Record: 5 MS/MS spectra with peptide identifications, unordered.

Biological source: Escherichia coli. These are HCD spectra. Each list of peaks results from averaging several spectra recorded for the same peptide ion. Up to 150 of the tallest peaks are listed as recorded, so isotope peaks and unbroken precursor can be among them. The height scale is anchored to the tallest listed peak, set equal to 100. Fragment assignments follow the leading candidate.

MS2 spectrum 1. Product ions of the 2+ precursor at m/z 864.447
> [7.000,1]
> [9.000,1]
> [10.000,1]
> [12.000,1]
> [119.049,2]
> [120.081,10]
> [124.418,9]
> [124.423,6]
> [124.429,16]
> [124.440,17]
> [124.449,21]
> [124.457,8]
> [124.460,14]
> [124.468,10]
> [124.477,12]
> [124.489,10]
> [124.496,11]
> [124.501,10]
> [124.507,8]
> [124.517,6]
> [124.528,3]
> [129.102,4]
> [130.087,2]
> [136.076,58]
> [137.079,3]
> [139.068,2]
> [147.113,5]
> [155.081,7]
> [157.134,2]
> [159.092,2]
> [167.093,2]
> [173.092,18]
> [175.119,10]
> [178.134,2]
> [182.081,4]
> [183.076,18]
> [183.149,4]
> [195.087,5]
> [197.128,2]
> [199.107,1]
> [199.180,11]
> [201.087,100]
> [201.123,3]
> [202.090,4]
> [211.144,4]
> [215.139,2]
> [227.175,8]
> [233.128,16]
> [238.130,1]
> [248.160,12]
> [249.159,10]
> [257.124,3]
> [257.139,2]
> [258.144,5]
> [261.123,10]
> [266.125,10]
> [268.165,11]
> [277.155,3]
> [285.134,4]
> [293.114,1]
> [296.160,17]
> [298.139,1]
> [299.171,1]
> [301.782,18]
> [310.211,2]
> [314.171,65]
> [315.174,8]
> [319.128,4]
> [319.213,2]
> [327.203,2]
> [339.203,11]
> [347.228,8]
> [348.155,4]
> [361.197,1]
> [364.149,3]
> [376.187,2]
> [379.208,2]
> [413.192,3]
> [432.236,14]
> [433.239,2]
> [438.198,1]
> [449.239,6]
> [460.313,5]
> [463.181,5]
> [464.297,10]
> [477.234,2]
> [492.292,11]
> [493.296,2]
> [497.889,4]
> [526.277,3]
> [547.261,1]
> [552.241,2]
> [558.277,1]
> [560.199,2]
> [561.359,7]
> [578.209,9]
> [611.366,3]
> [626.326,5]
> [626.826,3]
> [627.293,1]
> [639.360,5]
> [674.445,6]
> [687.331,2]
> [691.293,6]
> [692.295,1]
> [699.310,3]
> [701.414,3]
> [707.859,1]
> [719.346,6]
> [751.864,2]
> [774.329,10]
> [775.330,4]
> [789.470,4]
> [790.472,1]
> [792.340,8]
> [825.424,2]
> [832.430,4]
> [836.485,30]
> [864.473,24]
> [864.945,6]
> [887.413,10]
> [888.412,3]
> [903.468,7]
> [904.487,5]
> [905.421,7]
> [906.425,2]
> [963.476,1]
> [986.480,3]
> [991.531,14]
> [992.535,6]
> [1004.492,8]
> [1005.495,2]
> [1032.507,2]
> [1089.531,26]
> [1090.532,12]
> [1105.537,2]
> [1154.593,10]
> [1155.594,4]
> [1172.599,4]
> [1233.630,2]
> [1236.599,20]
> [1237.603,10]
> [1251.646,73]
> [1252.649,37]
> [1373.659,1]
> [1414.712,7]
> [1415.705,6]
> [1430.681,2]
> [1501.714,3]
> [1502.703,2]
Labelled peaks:
175.119 y1
361.197 y2
432.236 y3
547.261 y4
719.346 y6
832.430 y7
903.468 y8
1032.507 y9
1089.531 y10
1236.599 y11
1373.659 y12
687.331 y12^2+
1430.681 y13
1501.714 y14
227.175 b2
492.292 b5
639.360 b6
825.424 b8
991.531 b10-H2O
199.180 a2
464.297 a5
611.366 a6
120.081 imm. F
159.092 imm. W
433.239 y3 iso1
493.296 b5 iso1
992.535 b10-H2O iso1
1090.532 y10 iso1
1237.603 y11 iso1
1502.703 y14 iso1
Putative peptide: LIAGHFGEALTADAWR, 0.90
Elemental formula: C79H118N22O22
Calculated monoisotopic mass: 1726.8791 Da
Matched intensity: 17%
Protein: Putrescine export system ATP-binding protein SapF (sapF, P0AAH8)
Residues: 250-265
Probable co-eluting peptide: EALYPYSDDLTIVTK (2+, m/z 864.44): y1 147.113, b2 201.087, y2 248.160, b3 314.171, y3 347.228, y4 460.313, b4 477.234, y5 561.359, y6 674.445, y7 789.470, y8 904.487, y10 1154.593, y11 1251.646, y12 1414.712

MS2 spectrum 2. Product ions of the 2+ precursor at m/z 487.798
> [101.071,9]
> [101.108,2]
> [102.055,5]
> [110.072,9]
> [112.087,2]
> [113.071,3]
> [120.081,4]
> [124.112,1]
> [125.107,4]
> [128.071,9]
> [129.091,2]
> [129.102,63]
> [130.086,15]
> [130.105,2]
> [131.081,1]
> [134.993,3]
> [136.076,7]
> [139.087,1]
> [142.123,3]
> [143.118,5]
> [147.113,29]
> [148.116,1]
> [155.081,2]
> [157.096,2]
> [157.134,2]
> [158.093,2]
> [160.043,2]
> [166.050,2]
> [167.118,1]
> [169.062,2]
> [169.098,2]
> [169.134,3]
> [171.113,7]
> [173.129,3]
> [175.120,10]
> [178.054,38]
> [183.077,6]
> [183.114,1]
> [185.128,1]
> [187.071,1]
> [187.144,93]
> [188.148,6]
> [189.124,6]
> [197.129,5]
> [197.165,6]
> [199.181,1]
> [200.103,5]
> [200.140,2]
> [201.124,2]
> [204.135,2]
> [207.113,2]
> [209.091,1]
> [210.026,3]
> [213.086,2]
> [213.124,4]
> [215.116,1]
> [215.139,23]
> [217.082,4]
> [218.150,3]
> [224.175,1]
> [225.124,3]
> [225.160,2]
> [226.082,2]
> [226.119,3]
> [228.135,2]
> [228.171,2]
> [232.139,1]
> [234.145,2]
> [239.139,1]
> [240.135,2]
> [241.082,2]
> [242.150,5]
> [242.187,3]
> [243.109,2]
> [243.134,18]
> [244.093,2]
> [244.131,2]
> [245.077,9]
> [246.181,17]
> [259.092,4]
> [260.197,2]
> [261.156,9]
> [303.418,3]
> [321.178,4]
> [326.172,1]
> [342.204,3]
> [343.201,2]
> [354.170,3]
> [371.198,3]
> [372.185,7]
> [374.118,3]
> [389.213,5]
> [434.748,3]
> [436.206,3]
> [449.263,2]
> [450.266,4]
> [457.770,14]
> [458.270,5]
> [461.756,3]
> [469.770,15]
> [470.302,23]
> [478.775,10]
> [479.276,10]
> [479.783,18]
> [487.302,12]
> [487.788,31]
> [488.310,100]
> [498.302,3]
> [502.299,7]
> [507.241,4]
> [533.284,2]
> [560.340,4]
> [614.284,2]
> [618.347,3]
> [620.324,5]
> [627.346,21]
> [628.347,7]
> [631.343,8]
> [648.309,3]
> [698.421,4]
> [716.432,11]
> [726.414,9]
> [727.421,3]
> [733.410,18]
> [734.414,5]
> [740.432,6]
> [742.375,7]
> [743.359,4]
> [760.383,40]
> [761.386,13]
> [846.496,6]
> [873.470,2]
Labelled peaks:
147.113 y1
234.145 y2
321.178 y3
436.206 y4
507.241 y5
620.324 y6
733.410 y7
846.496 y8
242.187 b2
129.102 y1-H2O
130.086 y1-NH3
224.175 b2-H2O
225.160 b2-NH3
101.108 a1
130.105 y1-H2O iso1
148.116 y1 iso1
734.414 y7 iso1
Putative peptide: KILLADSSK, 0.90
Elemental formula: C43H79N11O14
Calculated monoisotopic mass: 973.5808 Da
Matched intensity: 16%

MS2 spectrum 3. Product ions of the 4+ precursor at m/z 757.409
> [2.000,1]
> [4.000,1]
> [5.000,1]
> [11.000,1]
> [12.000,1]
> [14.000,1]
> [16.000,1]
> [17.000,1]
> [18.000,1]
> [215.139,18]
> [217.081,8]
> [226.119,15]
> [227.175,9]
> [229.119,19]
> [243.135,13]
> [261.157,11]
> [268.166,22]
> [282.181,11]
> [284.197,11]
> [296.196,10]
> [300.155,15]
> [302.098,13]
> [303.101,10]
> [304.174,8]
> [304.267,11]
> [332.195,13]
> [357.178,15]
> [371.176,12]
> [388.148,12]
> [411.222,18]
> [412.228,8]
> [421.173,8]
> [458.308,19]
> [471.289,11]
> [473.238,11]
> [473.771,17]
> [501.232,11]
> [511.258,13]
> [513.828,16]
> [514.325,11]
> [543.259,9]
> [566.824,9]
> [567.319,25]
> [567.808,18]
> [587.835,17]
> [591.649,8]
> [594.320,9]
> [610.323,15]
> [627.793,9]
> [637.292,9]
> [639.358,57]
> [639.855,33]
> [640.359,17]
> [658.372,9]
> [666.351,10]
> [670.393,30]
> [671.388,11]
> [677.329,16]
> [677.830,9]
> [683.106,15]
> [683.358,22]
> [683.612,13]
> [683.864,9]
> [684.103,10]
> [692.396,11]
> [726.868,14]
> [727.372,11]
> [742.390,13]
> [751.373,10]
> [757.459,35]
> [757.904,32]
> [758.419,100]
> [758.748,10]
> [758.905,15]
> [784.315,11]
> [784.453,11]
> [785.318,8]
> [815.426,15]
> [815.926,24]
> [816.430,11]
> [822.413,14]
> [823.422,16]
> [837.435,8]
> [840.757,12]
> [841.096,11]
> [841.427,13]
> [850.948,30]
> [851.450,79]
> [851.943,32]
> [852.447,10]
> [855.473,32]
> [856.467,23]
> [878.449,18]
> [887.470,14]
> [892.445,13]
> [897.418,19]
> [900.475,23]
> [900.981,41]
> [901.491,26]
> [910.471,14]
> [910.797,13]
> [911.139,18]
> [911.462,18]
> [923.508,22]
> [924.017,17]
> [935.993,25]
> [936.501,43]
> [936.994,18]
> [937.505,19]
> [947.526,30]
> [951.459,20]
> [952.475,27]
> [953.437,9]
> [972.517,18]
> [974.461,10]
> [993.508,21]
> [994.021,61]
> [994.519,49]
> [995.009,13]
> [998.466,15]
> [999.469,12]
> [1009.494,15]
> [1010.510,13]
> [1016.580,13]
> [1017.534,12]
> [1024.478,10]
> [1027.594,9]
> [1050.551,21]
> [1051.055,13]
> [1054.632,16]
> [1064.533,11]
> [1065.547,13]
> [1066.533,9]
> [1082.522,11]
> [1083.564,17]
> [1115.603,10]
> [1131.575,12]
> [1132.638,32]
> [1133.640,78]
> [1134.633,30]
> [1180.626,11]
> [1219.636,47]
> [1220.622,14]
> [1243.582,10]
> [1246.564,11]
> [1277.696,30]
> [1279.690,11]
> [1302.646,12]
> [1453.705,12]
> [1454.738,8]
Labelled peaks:
261.157 y2
332.195 y3
594.320 y5
473.771 y9^2+
1083.564 y10
1180.626 y11
1277.696 y12
639.358 y12^2+
591.649 y16^3+
936.501 y17^2+
910.471 y25^3+
683.106 y25^4+
972.517 b18^2+
1066.533 y10-NH3
878.449 y16-NH3^2+
639.855 y12^2+ iso1
640.359 y12^2+ iso2
683.358 y25^4+ iso1
683.612 y25^4+ iso2
683.864 y25^4+ iso3
910.797 y25^3+ iso1
911.139 y25^3+ iso2
911.462 y25^3+ iso3
936.994 y17^2+ iso1
937.505 y17^2+ iso2
Putative peptide: LAIPLC(+57.02)TALMAVHC(+57.02)VVPPHPAALYVANK, 0.90
Elemental formula: C138H224N36O34S3
Calculated monoisotopic mass: 3025.6068 Da
Matched intensity: 18%
Protein: D-serine transporter DsdX (dsdX, P08555)
Residues: 143-170

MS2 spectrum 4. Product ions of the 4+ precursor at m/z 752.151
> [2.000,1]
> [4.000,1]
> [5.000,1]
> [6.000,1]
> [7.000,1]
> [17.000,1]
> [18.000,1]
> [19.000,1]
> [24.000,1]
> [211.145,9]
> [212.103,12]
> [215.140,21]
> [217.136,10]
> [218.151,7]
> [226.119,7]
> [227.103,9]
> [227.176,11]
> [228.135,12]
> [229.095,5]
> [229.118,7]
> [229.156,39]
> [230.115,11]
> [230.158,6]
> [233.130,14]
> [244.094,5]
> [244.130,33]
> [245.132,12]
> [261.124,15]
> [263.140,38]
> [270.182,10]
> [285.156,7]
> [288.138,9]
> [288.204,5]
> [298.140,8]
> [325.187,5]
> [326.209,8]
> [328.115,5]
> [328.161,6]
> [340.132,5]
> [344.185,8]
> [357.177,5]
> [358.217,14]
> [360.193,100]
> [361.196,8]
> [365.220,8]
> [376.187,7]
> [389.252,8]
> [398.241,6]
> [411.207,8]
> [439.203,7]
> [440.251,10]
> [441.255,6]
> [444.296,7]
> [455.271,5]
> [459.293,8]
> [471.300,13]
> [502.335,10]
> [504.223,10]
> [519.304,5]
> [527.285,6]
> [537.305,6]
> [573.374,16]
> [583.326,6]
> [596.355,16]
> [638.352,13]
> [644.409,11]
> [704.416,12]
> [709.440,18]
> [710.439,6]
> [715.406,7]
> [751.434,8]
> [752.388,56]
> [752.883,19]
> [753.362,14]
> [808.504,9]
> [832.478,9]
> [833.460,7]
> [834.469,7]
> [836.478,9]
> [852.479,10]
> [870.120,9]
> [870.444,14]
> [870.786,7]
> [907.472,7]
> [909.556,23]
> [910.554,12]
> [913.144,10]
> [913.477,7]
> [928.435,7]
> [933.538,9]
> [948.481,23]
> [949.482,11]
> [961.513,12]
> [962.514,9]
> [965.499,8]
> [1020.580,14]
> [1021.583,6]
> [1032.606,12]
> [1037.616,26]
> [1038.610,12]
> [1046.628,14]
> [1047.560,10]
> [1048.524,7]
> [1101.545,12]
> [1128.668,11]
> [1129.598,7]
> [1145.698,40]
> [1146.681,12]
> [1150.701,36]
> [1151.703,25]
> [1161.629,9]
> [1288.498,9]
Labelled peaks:
218.151 y2
459.293 y4
596.355 y5
709.440 y6
808.504 y7
909.556 y8
1037.616 y9
1150.701 y10
870.120 y23^3+
270.182 b3
398.241 b4
1101.545 b10
1020.580 y9-NH3
710.439 y6 iso1
870.444 y23^3+ iso1
870.786 y23^3+ iso2
910.554 y8 iso1
1021.583 y9-NH3 iso1
1038.610 y9 iso1
1151.703 y10 iso1
Putative peptide: LGVQAMSREEIDQANNVLQTVLHQLAK, 0.90
Elemental formula: C128H217N39O42S
Calculated monoisotopic mass: 3004.5764 Da
Matched intensity: 21%
Protein: p-hydroxybenzoic acid efflux pump subunit AaeA (aaeA, P46482)
Residues: 114-140

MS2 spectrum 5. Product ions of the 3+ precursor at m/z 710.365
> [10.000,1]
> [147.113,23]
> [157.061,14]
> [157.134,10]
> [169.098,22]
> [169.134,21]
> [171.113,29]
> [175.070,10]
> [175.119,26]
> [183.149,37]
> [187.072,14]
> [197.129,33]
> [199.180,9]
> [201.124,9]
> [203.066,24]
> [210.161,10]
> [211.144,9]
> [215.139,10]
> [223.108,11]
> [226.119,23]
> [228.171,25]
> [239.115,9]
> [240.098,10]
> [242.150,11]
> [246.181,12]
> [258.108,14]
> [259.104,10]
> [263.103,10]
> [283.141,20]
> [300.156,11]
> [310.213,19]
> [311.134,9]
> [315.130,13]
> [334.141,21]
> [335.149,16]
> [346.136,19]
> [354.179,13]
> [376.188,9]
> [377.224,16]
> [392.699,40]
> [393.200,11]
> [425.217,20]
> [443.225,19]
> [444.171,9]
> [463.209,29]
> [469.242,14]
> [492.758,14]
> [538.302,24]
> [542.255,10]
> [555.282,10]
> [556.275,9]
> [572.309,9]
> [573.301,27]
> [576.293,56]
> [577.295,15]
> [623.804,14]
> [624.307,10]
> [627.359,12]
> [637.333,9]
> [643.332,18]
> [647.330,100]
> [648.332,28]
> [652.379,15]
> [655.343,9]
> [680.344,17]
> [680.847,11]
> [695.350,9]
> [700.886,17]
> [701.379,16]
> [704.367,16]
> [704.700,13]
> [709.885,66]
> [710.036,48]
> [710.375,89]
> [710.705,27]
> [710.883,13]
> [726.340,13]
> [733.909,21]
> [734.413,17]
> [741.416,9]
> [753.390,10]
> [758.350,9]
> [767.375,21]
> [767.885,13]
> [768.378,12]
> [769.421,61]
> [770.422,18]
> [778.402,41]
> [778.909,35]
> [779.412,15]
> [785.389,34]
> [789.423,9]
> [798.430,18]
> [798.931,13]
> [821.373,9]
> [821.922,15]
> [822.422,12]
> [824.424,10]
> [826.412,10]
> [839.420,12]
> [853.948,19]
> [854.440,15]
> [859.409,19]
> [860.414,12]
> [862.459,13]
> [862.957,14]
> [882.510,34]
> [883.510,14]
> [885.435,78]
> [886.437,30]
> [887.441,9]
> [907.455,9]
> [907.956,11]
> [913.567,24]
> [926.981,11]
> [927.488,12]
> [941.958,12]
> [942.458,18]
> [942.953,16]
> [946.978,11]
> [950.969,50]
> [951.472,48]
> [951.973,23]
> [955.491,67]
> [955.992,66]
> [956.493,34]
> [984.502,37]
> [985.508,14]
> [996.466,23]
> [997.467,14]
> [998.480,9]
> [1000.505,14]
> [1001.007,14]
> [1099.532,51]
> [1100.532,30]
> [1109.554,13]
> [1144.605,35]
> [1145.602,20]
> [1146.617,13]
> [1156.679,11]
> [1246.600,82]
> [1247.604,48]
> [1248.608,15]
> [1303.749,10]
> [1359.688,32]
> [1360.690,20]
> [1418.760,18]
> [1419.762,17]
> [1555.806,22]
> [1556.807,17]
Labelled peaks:
175.119 y1
335.149 y2
463.209 y3
576.293 y4
647.330 y5
392.699 y6^2+
885.435 y7
443.225 y7^2+
984.502 y8
492.758 y8^2+
1099.532 y9
1246.600 y10
623.804 y10^2+
1359.688 y11
680.344 y11^2+
1555.806 y13
778.402 y13^2+
821.922 y14^2+
907.956 y16^2+
228.171 b2
573.301 b11^2+
942.458 y17-H2O^2+
210.161 b2-H2O
211.144 b2-NH3
469.242 b5-H2O
556.275 b6-H2O
704.367 precursor-H2O^3+
710.375 precursor^3+
169.134 PV-CO internal
175.070 N(+0.98)S-CO internal
197.129 PV internal
201.124 VT internal
203.066 N(+0.98)S internal
239.115 TH internal
242.150 LQ internal
263.103 FD internal
310.213 PVI internal
376.188 IFD internal
572.309 PVIFD internal
393.200 y6^2+ iso1
577.295 y4 iso1
624.307 y10^2+ iso1
648.332 y5 iso1
680.847 y11^2+ iso1
704.700 precursor-H2O^3+ iso1
710.705 precursor^3+ iso1
778.909 y13^2+ iso1
779.412 y13^2+ iso2
822.422 y14^2+ iso1
886.437 y7 iso1
887.441 y7 iso2
942.953 y17-H2O^2+ iso1
985.508 y8 iso1
1100.532 y9 iso1
1247.604 y10 iso1
1248.608 y10 iso2
1360.690 y11 iso1
1556.807 y13 iso1
Putative peptide: KVSGN(+0.98)SPVIFDVTHALQC(+57.02)R, 0.99
Elemental formula: C92H149N27O29S
Calculated monoisotopic mass: 2128.0735 Da
Matched intensity: 46%
Protein: 2-dehydro-3-deoxyphosphooctonate aldolase (kdsA, P0A715)
Residues: 189-207